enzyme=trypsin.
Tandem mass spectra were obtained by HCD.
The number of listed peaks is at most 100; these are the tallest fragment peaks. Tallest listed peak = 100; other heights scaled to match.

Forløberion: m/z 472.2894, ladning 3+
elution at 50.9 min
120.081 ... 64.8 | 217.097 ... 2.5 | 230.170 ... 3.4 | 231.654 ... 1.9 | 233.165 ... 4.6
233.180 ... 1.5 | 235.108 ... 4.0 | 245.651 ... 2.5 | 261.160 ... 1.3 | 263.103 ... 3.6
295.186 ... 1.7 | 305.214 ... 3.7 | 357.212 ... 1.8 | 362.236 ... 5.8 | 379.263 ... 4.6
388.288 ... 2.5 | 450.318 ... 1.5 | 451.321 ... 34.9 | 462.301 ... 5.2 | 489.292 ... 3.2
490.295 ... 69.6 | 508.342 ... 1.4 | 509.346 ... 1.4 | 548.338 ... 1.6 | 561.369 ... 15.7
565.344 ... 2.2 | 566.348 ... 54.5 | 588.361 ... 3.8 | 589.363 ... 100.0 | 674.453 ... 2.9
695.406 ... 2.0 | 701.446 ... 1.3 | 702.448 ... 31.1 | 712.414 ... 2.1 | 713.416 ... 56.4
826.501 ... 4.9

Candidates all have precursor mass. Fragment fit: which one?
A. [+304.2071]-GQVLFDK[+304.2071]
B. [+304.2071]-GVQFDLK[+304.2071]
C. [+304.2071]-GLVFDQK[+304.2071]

Select A ([+304.2071]-GQVLFDK[+304.2071]). Matching the b and y ions to the spectrum gives 9 for A, 4 for B and 2 for C.

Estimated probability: 99%
Peak assignments:
  451.321 y1 +K[+304.2071]
  566.348 y2 +D
  713.416 y3 +F
  357.212 y3++
  826.501 y4 +L
  362.236 b1 +[+304.2071]-G
  490.295 b2 +Q
  589.363 b3 +V
  702.448 b4 +L
  548.338 y2-H2O
  695.406 y3-H2O
  462.301 a2
  561.369 a3
  674.453 a4
  233.165 int. LF-CO
  235.108 int. FD-CO
  261.160 int. LF
  263.103 int. FD
  120.081 Imm-F
  305.214 whole tag